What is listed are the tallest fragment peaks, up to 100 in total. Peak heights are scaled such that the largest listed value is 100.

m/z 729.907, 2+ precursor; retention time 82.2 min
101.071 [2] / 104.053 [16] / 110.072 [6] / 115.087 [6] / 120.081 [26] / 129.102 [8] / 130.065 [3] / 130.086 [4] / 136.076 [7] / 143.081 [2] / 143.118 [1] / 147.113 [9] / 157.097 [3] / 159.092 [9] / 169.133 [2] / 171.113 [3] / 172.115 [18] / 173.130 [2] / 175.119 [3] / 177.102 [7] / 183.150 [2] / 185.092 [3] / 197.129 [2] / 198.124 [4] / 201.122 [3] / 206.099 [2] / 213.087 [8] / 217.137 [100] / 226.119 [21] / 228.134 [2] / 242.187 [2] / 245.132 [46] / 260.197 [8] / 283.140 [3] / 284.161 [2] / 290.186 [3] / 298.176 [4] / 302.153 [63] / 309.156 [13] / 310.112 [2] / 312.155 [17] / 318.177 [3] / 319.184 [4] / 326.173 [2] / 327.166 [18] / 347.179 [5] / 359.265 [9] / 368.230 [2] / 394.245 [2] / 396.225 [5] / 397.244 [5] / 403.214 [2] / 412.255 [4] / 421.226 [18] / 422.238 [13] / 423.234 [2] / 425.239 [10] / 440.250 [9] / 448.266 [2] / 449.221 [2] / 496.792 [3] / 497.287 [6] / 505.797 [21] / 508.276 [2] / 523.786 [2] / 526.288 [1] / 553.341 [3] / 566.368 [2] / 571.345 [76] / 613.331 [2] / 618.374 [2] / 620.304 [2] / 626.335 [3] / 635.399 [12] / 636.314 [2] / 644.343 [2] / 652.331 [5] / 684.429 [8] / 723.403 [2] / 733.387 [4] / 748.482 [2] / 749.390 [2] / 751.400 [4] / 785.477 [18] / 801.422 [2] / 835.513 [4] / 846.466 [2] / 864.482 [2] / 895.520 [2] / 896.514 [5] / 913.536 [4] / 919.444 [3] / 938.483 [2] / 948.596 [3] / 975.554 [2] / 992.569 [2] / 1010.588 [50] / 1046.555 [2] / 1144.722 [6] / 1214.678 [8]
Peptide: MIGFPQTIPDVLK - 99%
PTMs: none | Monoisotopic mass: 1457.7952 Da | Explained intensity: 75% | Cleavages seen: 10 of 12 | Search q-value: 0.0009 | Source protein: Ribosome-recycling factor, mitochondrial (mRRF1, Q8T0M6) | Species: Drosophila melanogaster | Specificity: one end was not made by the enzyme | Residues whose order the peaks leave open: M1-I2, P9-D10
Assignments:
101.071: imm. Q
104.053: imm. M
120.081: imm. F
129.102: y1-H2O
130.086: y1-NH3
143.118: internal IG-CO
147.113: y1
171.113: internal IG
185.092: internal PD-CO
198.124: internal PQ-CO
213.087: internal PD
217.137: a2
226.119: internal PQ
242.187: y2-H2O
245.132: b2
260.197: y2
302.153: b3
309.156: internal PQT-H2O
312.155: internal PDV
326.173: internal IPD
327.166: internal PQT
359.265: y3
421.226: a4
425.239: internal IPDV
440.250: internal PQTI
448.266: y8-H2O++
449.221: b4
496.792: y9-H2O++
497.287: y9-NH3++
505.797: y9++
571.345: y5
652.331: internal PQTIPD
684.429: y6
785.477: y7
895.520: y8-H2O
896.514: y8-NH3
913.536: y8
992.569: y9-H2O
1010.588: y9
1214.678: y11

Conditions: The sample was obtained from Drosophila melanogaster. Cleavage enzyme: trypsin. Spectra were recorded on Q Exactive using HCD fragmentation.